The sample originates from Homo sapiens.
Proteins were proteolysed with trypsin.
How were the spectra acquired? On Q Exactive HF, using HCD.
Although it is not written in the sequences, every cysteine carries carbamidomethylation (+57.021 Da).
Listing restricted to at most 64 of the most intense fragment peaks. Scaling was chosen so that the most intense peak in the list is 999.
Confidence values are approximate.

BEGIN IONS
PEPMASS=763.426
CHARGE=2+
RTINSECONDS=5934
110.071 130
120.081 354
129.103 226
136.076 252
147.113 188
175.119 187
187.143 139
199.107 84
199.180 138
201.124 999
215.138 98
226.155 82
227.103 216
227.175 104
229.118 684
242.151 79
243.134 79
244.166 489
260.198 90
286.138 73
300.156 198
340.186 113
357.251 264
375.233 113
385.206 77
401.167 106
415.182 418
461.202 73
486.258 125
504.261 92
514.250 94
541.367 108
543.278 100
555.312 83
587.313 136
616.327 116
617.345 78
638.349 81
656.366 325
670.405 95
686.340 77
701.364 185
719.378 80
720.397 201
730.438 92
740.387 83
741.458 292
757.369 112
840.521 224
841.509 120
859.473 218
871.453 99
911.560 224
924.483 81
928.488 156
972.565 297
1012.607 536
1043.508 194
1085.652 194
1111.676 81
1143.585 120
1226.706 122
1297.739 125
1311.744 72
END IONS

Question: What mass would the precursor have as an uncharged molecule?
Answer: 1524.837 Da, from (m/z − 1.00728) × 2.

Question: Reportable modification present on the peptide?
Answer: No reportable modification.

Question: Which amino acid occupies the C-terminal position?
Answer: K, that is, lysine.

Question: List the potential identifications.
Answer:
1. DIADVTAVAEAILPK (prob. 99%)

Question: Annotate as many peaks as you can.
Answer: a2 at 201.124; b2 at 229.118; y10 at 1012.607; y2 at 244.166; b4 at 415.182; y7 at 741.458; y3 at 357.251; y1-H2O at 129.103; y8 at 840.521; y9 at 911.560; b3 at 300.156; y1 at 147.113; internal-IL-CO at 199.180; y13 at 1297.739; a5 at 486.258; y12 at 1226.706; y5 at 541.367; internal-IL at 227.175; b5 at 514.250; y2-H2O at 226.155; y11 at 1111.676; internal-AVA at 242.151; b7 at 686.340; internal-AEAI at 385.206; internal-ADV at 286.138

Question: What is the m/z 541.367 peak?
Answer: Identity of m/z 541.367: y5 - the last 5 residues (AILPK), charge 1+.